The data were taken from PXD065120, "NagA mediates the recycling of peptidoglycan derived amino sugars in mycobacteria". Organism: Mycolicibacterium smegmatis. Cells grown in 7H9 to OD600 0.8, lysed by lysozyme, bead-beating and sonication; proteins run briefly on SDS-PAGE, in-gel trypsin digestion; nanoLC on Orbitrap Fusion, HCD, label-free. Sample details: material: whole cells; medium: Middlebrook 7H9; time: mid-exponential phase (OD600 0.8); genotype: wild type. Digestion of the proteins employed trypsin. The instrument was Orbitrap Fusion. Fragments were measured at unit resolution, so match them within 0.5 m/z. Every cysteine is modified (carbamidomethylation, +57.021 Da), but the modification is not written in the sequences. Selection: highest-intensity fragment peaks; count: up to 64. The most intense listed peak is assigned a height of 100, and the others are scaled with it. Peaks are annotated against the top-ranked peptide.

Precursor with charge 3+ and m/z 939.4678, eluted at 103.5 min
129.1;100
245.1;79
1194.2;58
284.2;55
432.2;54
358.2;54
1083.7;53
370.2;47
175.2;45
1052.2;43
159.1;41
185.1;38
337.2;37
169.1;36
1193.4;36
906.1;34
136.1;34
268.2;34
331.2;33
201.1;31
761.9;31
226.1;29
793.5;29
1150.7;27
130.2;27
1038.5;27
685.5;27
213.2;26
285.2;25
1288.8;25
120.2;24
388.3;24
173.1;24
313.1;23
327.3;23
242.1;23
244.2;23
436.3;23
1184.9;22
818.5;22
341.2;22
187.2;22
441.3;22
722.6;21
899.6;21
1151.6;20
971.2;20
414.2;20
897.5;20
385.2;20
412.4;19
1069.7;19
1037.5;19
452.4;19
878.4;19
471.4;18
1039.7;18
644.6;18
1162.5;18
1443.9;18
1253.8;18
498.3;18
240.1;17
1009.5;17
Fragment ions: 175.2: y1 +R, 793.5: y7, 1037.5: y9 +ED, 1150.7: y10 +L, 644.6: y11++ +H, 1193.4: y21++, 331.2: b3 +SDK, 432.2: b4 +T, 358.2: b6++ +PW, 878.4: b7 +Y, 185.1: b2-H2O, 313.1: b3-H2O, 414.2: b4-H2O, 136.1: Y immonium, 159.1: W immonium, 1151.6: y10 iso1
Best match: SDKTPWYEGPALLAHLEDVYIAGDR (confidence 90%)
Mods: none; Elemental formula: C128H190N32O40; Calculated mass: 2815.3817 Da; Share of listed intensity explained: 27%; Bonds covered: 9 of 24; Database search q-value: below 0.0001; Protein's organism: Mycolicibacterium smegmatis; Stretches of unproven order: S1-K3, P5-W6, E8-A14, E17-D18, V19-D24